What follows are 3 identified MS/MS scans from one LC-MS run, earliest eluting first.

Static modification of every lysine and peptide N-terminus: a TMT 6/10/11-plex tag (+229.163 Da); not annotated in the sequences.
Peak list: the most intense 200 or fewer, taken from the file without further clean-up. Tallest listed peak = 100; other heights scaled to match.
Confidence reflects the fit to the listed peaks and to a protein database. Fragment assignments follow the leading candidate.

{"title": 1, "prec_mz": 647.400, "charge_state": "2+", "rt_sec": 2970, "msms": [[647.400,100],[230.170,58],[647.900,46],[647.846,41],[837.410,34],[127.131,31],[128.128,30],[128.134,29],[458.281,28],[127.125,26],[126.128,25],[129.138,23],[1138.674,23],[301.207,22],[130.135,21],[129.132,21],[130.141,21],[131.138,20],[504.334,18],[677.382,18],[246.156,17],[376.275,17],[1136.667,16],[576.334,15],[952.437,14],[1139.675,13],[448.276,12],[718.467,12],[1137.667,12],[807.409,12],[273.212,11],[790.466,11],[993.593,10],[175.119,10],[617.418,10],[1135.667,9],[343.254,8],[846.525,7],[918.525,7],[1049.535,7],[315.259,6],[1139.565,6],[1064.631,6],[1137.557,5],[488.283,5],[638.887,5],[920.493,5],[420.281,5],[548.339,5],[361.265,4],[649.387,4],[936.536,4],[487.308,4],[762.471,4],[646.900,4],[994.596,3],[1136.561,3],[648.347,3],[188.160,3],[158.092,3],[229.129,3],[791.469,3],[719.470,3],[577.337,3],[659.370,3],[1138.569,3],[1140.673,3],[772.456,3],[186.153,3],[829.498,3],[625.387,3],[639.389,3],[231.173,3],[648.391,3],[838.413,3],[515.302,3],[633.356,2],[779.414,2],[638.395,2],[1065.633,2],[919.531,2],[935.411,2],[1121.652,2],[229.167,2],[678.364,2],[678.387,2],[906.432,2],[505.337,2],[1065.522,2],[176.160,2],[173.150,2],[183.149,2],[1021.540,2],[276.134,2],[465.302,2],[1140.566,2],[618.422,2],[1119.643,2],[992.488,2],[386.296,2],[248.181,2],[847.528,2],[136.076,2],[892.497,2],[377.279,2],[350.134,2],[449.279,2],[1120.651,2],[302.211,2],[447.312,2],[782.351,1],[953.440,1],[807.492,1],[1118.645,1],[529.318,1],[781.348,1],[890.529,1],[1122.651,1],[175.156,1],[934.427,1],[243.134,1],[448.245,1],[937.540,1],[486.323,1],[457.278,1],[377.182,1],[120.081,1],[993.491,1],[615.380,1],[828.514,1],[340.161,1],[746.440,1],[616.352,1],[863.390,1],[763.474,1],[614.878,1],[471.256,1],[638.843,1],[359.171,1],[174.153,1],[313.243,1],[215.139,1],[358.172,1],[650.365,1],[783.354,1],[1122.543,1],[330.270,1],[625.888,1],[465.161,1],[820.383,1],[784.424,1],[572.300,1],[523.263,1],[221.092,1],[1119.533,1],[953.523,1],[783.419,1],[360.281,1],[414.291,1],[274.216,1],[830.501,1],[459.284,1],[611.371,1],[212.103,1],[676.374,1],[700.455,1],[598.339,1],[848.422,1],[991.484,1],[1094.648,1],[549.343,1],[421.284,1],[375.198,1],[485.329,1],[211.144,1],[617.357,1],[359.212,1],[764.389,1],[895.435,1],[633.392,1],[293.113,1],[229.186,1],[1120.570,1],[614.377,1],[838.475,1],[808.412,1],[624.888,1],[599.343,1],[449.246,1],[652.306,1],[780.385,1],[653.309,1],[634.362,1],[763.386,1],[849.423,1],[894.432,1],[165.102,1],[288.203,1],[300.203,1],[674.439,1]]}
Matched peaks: 376.275 y1+ +K, 504.334 y2+ +Q, 617.418 y3+ +I, 718.467 y4+ +T, 846.525 y5+ +Q, 993.593 y6+ +F, 301.207 b1+ +A, 448.276 b2+ +F, 576.334 b3+ +Q, 677.382 b4+ +T, 790.466 b5+ +I, 918.525 b6+ +Q, 486.323 y2-H2O+, 487.308 y2-NH3+, 700.455 y4-H2O+, 828.514 y5-H2O+, 829.498 y5-NH3+, 659.370 b4-H2O+, 772.456 b5-H2O+, 273.212 a1+, 420.281 a2+, 548.339 a3+, 649.387 a4+, 762.471 a5+, 890.529 a6+, 638.395 prec-H2O++, 638.887 prec-NH3++, 647.400 prec++, 359.171 internal FQT-H2O, 377.182 internal FQT, 471.256 internal QTIQ, 120.081 immonium F, 230.170 cleaved tag, 126.128 reporter, 127.125 reporter, 127.131 reporter, 128.128 reporter, 128.134 reporter, 129.132 reporter, 129.138 reporter, 130.135 reporter, 130.141 reporter, 131.138 reporter, 231.173 cleaved tag isotope, 274.216 a1+ isotope, 302.211 b1+ isotope, 377.279 y1+ isotope, 421.284 a2+ isotope, 449.279 b2+ isotope, 505.337 y2+ isotope, 549.343 a3+ isotope, 577.337 b3+ isotope, 618.422 y3+ isotope, 639.389 prec-NH3++ isotope, 647.900 prec++ isotope, 678.387 b4+ isotope, 719.470 y4+ isotope, 763.474 a5+ isotope, 791.469 b5+ isotope, 830.501 y5-NH3+ isotope, 847.528 y5+ isotope, 919.531 b6+ isotope, 994.596 y6+ isotope
Rank 1: AFQTIQK
Certainty: 0.99
Chemical formula: C54[13C]8H102N12[15N]2O15; Measured neutral mass: 1292.785 Da
Likely interfering peptide: LDGYELEAR, charge 2, m/z 647.85; its peaks: 175.119 y1+, 246.156 y2+, 375.198 y3+, 458.281 b2+, 488.283 y4+, 515.302 b3+, 678.364 b4+, 780.385 y6+, 807.409 b5+, 837.410 y7+, 920.493 b6+, 952.437 y8+, 1049.535 b7+, 1120.570 b8+

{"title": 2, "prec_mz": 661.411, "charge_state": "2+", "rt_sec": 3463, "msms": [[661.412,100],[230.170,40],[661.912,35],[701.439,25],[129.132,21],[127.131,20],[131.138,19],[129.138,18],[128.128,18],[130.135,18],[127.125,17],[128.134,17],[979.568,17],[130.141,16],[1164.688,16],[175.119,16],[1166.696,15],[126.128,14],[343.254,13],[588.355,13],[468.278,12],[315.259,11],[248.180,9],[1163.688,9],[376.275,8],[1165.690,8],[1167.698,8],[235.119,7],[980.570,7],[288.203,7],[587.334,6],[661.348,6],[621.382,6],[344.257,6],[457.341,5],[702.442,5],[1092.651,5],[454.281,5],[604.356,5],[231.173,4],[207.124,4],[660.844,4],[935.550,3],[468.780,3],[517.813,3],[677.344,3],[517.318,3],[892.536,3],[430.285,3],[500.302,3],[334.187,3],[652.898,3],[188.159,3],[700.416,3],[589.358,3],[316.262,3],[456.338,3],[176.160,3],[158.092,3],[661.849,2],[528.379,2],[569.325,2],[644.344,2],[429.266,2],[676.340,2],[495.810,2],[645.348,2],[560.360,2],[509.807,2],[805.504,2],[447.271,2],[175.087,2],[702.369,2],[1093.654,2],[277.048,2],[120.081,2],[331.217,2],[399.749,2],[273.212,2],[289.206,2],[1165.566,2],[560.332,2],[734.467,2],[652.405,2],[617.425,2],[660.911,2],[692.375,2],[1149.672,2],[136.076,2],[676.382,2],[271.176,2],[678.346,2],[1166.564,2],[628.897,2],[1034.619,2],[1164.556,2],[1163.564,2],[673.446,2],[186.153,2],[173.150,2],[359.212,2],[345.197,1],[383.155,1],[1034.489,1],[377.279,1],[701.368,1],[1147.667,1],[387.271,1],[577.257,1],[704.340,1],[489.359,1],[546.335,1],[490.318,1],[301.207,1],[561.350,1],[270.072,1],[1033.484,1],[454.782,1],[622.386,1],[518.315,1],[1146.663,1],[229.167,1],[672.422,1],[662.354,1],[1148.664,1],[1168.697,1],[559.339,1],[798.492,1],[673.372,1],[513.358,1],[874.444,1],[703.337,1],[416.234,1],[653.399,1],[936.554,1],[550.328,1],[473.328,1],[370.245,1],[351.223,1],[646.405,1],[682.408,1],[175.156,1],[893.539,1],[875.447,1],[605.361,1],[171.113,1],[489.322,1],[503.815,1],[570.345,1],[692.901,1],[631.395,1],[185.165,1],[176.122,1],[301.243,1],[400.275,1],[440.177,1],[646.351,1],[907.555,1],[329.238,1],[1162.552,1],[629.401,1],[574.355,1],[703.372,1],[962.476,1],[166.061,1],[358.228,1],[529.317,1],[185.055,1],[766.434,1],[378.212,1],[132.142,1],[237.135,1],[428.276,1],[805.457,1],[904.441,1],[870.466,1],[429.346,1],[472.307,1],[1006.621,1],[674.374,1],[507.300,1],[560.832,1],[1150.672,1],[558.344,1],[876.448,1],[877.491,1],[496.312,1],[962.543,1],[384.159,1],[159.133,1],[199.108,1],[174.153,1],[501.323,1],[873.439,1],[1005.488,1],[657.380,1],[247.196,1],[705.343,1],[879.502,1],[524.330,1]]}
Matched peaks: 175.119 y1+ +R, 288.203 y2+ +I, 387.271 y3+ +V, 524.330 y4+ +H, 621.382 y5+ +P, 734.467 y6+ +L, 805.504 y7+ +A, 892.536 y8+ +S, 979.568 y9+ +S, 343.254 b1+ +I, 430.285 b2+ +S, 517.318 b3+ +S, 588.355 b4+ +A, 701.439 b5+ +L, 798.492 b6+ +P, 935.550 b7+ +H, 468.278 b7++, 1034.619 b8+ +V, 517.813 b8++, 574.355 b9++ +I, 158.092 y1-NH3+, 271.176 y2-NH3+, 370.245 y3-NH3+, 507.300 y4-NH3+, 604.356 y5-NH3+, 962.543 y9-NH3+, 570.345 b4-H2O+, 315.259 a1+, 489.322 a3+, 560.360 a4+, 673.446 a5+, 907.555 a7+, 1006.621 a8+, 652.405 prec-H2O++, 652.898 prec-NH3++, 661.412 prec++, 334.187 internal PHV, 447.271 internal LPHV, 230.170 cleaved tag, 126.128 reporter, 127.125 reporter, 127.131 reporter, 128.128 reporter, 128.134 reporter, 129.132 reporter, 129.138 reporter, 130.135 reporter, 130.141 reporter, 131.138 reporter, 132.142 reporter isotope, 176.122 y1+ isotope, 231.173 cleaved tag isotope, 289.206 y2+ isotope, 316.262 a1+ isotope, 344.257 b1+ isotope, 468.780 b7++ isotope, 518.315 b8++ isotope, 589.358 b4+ isotope, 605.361 y5-NH3+ isotope, 622.386 y5+ isotope, 653.399 prec-NH3++ isotope, 661.912 prec++ isotope, 702.442 b5+ isotope, 893.539 y8+ isotope, 936.554 b7+ isotope, 980.570 y9+ isotope
Rank 1: ISSALPHVIR
Certainty: 0.99
Chemical formula: C57[13C]4H105N16[15N]O15; Measured neutral mass: 1320.807 Da

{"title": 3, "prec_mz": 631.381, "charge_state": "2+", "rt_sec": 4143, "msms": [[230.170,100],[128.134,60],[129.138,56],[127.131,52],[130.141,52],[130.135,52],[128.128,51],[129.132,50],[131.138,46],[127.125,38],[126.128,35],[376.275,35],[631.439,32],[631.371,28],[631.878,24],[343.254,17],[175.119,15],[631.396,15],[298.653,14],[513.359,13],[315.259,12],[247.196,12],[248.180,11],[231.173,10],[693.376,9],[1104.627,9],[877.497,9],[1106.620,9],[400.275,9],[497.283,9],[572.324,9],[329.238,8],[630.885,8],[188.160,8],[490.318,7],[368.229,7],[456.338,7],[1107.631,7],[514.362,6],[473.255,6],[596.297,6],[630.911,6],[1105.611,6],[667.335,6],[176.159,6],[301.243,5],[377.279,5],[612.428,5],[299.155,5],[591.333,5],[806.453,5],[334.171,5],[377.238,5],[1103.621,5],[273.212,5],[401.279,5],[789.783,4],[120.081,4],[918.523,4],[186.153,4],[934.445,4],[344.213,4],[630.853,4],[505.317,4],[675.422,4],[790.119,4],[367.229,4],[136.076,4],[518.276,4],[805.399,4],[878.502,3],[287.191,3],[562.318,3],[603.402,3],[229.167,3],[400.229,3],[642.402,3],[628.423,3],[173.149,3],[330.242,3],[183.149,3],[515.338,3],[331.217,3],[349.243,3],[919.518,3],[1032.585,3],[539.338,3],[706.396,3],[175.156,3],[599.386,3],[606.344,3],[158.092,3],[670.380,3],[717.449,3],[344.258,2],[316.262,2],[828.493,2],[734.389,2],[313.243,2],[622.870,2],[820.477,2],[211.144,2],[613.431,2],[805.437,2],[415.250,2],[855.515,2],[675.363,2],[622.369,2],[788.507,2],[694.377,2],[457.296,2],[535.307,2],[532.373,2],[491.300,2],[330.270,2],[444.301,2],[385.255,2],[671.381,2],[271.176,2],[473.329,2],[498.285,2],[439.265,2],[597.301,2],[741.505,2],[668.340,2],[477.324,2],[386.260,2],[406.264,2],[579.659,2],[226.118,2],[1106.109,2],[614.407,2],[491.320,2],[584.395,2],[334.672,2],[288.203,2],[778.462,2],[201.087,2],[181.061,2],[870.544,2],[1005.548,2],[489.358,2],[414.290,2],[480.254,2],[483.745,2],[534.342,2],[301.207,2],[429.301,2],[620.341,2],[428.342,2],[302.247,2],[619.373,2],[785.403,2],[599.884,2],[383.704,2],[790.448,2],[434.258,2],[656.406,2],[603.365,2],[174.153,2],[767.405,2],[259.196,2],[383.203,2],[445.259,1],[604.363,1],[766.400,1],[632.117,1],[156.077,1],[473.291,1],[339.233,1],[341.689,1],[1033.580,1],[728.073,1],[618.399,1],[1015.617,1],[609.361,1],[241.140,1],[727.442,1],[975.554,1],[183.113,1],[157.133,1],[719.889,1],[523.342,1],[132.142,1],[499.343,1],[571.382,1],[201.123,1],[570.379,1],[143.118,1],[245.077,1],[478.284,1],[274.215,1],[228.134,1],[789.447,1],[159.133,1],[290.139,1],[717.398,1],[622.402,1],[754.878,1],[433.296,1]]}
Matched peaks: 175.119 y1+ +R, 288.203 y2+ +I, 385.255 y3+ +P, 656.406 y6+ +SLA, 727.442 y7+ +A, 828.493 y8+ +T, 975.554 y9+ +F, 287.191 b1+ +G, 434.258 b2+ +F, 535.307 b3+ +T, 606.344 b4+ +A, 693.376 b5+ +S, 806.453 b6+ +L, 877.497 b7+ +A, 158.092 y1-NH3+, 271.176 y2-NH3+, 368.229 y3-NH3+, 439.265 y4-NH3+, 675.363 b5-H2O+, 259.196 a1+, 406.264 a2+, 778.462 a6+, 622.369 prec-H2O++, 631.371 prec++, 120.081 immonium F, 230.170 cleaved tag, 126.128 reporter, 127.125 reporter, 127.131 reporter, 128.128 reporter, 128.134 reporter, 129.132 reporter, 129.138 reporter, 130.135 reporter, 130.141 reporter, 131.138 reporter, 132.142 reporter isotope, 231.173 cleaved tag isotope, 622.870 prec-H2O++ isotope, 631.878 prec++ isotope, 694.377 b5+ isotope, 878.502 b7+ isotope
Rank 1: GFTASLAPIR
Certainty: 0.90
Chemical formula: C55[13C]4H97N14[15N]O15; Measured neutral mass: 1260.747 Da

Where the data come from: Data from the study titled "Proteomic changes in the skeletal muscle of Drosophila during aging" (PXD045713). Derived from Drosophila melanogaster. Thoraces (50 per sample) homogenised in 8 M urea, LysC/trypsin digestion, TMT 10-plex labelling, pooled, basic pH reverse-phase fractionation, acidic pH C18 nanoLC-MS/MS on Orbitrap Fusion, data-dependent HCD. Sample details: run type: fraction series; strain: w1118; material: thorax (skeletal muscle), male; mixed conditions: age 1 week and 8 weeks; fraction: 6. The protein sample was treated with trypsin for digestion. Note that the data were acquired on Orbitrap Fusion with HCD fragmentation.